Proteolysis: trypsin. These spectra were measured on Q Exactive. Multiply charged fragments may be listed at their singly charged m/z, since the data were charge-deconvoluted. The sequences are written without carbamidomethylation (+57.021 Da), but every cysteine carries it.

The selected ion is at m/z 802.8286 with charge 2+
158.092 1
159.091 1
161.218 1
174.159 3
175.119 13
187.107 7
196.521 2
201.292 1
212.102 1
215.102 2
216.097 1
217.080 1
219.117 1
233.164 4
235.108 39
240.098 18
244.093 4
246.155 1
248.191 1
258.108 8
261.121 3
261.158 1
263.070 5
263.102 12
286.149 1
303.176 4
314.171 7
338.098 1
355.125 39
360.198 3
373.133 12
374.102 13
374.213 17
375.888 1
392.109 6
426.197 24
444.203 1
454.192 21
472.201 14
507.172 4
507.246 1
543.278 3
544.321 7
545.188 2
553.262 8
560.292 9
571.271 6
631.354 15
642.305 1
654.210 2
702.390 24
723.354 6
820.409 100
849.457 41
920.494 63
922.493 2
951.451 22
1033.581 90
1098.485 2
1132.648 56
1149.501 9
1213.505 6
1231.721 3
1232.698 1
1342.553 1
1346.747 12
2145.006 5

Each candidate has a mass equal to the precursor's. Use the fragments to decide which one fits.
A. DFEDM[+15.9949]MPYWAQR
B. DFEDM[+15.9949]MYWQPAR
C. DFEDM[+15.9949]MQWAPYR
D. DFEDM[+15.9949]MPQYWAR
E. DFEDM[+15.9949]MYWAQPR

Option A, DFEDM[+15.9949]MPYWAQR. Matches among the b and y ions: 13 for A, 10 for B, 9 for C, 11 for D and 9 for E.

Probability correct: 99%
Fragment assignments: y1-NH3 at 158.092, W immonium at 159.091, y1 at 175.119, a2 at 235.108, b2 at 263.102, y2-NH3 at 286.149, y2 at 303.176, int. EDM[+15.9949]-H2O at 374.102, y3 at 374.213, int. EDM[+15.9949] at 392.109, b4 at 507.172, y4 at 560.292, b5 at 654.210, y5 at 723.354, y6 at 820.409, y7 at 951.451, y8 at 1098.485, y9 at 1213.505, y10 at 1342.553